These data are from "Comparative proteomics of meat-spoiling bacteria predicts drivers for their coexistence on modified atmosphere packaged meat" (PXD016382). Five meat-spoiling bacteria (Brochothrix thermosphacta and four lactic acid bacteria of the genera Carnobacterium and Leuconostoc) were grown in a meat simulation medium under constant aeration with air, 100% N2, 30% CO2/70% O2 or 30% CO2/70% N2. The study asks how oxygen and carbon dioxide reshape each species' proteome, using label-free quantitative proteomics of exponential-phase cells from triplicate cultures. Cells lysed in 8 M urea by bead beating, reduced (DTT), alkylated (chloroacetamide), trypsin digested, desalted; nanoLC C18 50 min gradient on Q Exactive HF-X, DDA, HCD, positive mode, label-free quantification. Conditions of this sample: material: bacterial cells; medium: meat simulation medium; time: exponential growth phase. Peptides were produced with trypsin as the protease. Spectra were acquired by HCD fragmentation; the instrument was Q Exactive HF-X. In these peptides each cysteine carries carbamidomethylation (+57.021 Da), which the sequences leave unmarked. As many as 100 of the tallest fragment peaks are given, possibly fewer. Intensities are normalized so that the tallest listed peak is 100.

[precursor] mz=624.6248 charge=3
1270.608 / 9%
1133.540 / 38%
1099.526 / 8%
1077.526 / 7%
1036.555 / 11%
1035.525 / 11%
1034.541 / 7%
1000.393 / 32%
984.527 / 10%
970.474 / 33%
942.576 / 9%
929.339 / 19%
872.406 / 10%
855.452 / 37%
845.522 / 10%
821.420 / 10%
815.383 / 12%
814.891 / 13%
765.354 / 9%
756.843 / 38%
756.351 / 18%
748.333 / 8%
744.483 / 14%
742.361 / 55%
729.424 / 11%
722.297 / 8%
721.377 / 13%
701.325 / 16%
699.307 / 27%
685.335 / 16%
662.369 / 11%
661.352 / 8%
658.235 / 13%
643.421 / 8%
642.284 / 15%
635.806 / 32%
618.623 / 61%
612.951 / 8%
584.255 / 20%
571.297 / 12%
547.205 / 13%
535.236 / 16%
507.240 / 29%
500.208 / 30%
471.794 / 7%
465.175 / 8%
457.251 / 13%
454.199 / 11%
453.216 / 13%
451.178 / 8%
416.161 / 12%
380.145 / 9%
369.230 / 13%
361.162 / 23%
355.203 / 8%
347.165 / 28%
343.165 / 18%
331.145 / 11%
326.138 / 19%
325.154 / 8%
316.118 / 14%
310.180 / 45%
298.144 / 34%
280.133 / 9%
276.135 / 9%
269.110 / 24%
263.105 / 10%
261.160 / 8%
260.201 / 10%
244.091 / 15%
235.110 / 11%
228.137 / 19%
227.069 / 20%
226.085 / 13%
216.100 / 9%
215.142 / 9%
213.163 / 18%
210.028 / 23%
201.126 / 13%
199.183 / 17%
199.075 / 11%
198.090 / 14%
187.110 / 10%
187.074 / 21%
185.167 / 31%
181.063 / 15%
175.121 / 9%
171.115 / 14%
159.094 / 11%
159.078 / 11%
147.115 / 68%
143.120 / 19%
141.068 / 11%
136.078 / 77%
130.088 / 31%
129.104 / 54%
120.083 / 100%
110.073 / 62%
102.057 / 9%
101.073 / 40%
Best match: QDVQMHYDLGNNFYK
Chance of being right: 99%
PTMs: none | Chemical formula: C83H118N22O26S | Mass error: +11.6 ppm | Cleavages seen: 14 of 14 | Source protein: Class I SAM-dependent methyltransferase (CKN69_03590, A0A2R7ZTL5) | Position in protein: 110-124 | Protein's organism: Carnobacterium divergens | Neutral mass: 1870.853 Da
Assignments: 101.073 = a1, 110.073 = imm. H, 120.083 = imm. F, 129.104 = y1-H2O, 130.088 = y1-NH3, 136.078 = imm. Y, 143.120 = int. LG-CO, 147.115 = y1, 171.115 = int. LG, 216.100 = a2, 226.085 = b2-H2O, 227.069 = b2-NH3, 228.137 = int. VQ, 269.110 = int. MH, 310.180 = y2, 325.154 = b3-H2O, 326.138 = b3-NH3, 343.165 = b3, 361.162 = b6-H2O^2, 416.161 = int. HYD, 453.216 = b4-H2O, 454.199 = b4-NH3, 457.251 = y3, 500.208 = b8-H2O^2, 547.205 = int. MHYD, 571.297 = y4, 584.255 = b5-H2O, 618.623 = prec-H2O^3, 635.806 = y10^2, 642.284 = b11-H2O^2, 685.335 = y5, 699.307 = b12-H2O^2, 701.325 = y11^2, 722.297 = b6-NH3, 742.361 = y6, 756.351 = y12-H2O^2, 756.843 = y12-NH3^2, 765.354 = y12^2, 814.891 = y13^2, 855.452 = y7, 872.406 = y14^2, 970.474 = y8, 1000.393 = b8-NH3, 1133.540 = y9, 1270.608 = y10